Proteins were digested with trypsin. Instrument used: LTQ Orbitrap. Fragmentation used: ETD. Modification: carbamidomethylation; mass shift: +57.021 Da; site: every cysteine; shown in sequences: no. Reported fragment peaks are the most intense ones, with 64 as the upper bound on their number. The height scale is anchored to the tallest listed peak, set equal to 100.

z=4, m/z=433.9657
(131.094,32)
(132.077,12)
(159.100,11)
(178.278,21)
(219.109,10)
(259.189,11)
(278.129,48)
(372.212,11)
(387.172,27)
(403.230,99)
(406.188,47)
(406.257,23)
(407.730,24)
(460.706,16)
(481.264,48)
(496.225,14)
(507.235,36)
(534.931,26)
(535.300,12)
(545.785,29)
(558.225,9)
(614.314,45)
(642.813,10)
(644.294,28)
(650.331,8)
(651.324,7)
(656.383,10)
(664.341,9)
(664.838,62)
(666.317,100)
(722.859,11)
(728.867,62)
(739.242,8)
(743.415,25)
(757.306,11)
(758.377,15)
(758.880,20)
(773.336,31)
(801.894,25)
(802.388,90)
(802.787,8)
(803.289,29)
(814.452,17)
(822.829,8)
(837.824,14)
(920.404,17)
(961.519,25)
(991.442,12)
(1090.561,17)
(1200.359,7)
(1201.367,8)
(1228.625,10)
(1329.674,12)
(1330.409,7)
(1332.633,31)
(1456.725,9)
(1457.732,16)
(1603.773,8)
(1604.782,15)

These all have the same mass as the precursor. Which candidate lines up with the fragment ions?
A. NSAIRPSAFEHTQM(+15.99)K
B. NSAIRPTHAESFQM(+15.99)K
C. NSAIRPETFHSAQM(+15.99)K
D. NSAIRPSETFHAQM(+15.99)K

A - NSAIRPSAFEHTQM(+15.99)K.

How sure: 0.99
Ion assignments:
131.094: z1
132.077: c1
219.109: c2
278.129: z2
372.212: c7^2+
387.172: z6^2+
403.230: c4
406.188: z3
407.730: c8^2+
460.706: z7^2+
481.264: c9^2+
496.225: z8^2+
507.235: z4
534.931: z14^3+
545.785: c10^2+
614.314: c11^2+
644.294: z5
656.383: c6
664.838: c12^2+
666.317: z11^2+
722.859: z12^2+
728.867: c13^2+
743.415: c7
758.377: z13^2+
758.880: z13^2+ iso1
773.336: z6
801.894: z14^2+
802.388: c14^2+
814.452: c8
920.404: z7
961.519: c9
991.442: z8
1090.561: c10
1332.633: z11+H
1456.725: c13
1603.773: c14
1604.782: c14 iso1